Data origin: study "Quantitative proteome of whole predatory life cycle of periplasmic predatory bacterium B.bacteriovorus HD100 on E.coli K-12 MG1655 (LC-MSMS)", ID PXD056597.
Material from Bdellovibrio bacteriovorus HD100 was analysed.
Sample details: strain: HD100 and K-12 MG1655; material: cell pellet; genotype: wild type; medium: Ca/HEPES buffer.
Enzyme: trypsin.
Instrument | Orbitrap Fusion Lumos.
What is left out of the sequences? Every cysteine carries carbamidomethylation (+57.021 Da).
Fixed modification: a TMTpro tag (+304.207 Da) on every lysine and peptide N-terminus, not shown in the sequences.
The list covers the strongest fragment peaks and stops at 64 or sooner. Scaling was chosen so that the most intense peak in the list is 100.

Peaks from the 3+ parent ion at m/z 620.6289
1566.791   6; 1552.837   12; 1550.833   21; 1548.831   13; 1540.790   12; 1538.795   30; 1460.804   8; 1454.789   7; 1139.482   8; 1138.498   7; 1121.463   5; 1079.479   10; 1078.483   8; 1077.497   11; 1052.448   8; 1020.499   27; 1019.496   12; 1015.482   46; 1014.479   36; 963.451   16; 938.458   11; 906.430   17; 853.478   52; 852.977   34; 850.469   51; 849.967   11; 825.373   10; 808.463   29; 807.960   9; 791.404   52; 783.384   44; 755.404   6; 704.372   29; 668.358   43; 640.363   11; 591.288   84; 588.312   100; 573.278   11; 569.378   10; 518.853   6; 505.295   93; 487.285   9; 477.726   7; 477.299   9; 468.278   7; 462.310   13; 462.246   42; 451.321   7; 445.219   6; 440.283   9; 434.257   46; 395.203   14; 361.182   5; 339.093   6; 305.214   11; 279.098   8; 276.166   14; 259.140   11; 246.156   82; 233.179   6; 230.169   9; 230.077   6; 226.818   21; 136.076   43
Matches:
#1 EAYDNGDSIEWTR: 0.99
Mods: only the fixed ones; Chemical formula: C74[13C]7H119N19[15N]2O29; Monoisotopic mass: 1858.8658 Da; Precursor mass error: -0.5 ppm; Explained intensity: 45%; Neutral mass: 1858.865 Da
Annotation:
  505.295 b(2)
  591.288 y(4)
  791.404 y(6)
  434.257 b(1)
  783.384 b(4)
  136.076 Y immonium
  668.358 b(3)
  462.246 y(3)
  704.372 y(5)
  906.430 y(7)
  963.451 y(8)
  276.166 y(2)
  259.140 y(2)-17
  640.363 a(3)
  573.278 y(4)-18
  1077.497 y(9)
  305.214 tag ion
  487.285 b(2)-18
  477.299 a(2)
  1052.448 b(7)-17
  279.098 int YD
  1139.482 b(8)-17
  1138.498 b(8)-18
  445.219 y(3)-17
  230.077 int DN